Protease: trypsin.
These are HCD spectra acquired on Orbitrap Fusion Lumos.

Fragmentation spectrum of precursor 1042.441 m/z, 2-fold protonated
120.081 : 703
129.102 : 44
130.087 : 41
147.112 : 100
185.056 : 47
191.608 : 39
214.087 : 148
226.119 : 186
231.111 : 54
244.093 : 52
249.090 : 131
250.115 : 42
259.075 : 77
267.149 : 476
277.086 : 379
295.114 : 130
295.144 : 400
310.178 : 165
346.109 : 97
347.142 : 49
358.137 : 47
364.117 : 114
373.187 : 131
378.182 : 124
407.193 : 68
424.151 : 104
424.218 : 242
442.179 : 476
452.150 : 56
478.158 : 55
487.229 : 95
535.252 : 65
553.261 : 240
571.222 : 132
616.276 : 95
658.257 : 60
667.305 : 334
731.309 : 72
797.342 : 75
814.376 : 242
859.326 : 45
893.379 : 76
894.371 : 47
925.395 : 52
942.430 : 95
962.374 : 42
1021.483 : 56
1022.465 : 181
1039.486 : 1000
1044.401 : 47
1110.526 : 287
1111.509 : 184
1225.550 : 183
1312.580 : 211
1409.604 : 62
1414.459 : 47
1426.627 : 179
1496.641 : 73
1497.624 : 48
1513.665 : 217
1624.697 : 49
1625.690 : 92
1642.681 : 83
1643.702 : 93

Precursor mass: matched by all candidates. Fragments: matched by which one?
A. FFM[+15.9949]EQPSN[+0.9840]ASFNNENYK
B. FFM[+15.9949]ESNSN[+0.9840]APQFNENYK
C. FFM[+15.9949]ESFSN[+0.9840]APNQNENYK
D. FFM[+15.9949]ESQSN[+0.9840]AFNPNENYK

Answer B: FFM[+15.9949]ESNSN[+0.9840]APQFNENYK.

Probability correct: 0.95
Ions assigned:
- 147.112: y1
- 310.178: y2
- 424.218: y3
- 553.261: y4
- 667.305: y5
- 814.376: y6
- 942.430: y7
- 1039.486: y8
- 1110.526: y9
- 1225.550: y10
- 1312.580: y11
- 1426.627: y12
- 1513.665: y13
- 1642.681: y14
- 295.144: b2
- 442.179: b3
- 571.222: b4
- 658.257: b5
- 859.326: b7
- 129.102: y1-H2O
- 130.087: y1-NH3
- 407.193: y3-NH3
- 535.252: y4-H2O
- 797.342: y6-NH3
- 925.395: y7-NH3
- 1021.483: y8-H2O
- 1022.465: y8-NH3
- 1409.604: y12-NH3
- 1496.641: y13-NH3
- 1624.697: y14-H2O
- 1625.690: y14-NH3
- 378.182: b3-CH4SO
- 267.149: a2
- 226.119: internal PQ
- 244.093: internal NE
- 249.090: internal M[+15.9949]E-CO
- 259.075: internal M[+15.9949]E-H2O
- 277.086: internal M[+15.9949]E
- 295.114: internal FM[+15.9949]
- 346.109: internal M[+15.9949]ES-H2O
- 358.137: internal NEN
- 364.117: internal M[+15.9949]ES
- 373.187: internal PQF
- 424.151: internal FM[+15.9949]E
- 478.158: internal M[+15.9949]ESN
- 487.229: internal PQFN
- 616.276: internal PQFNE
- 120.081: immonium F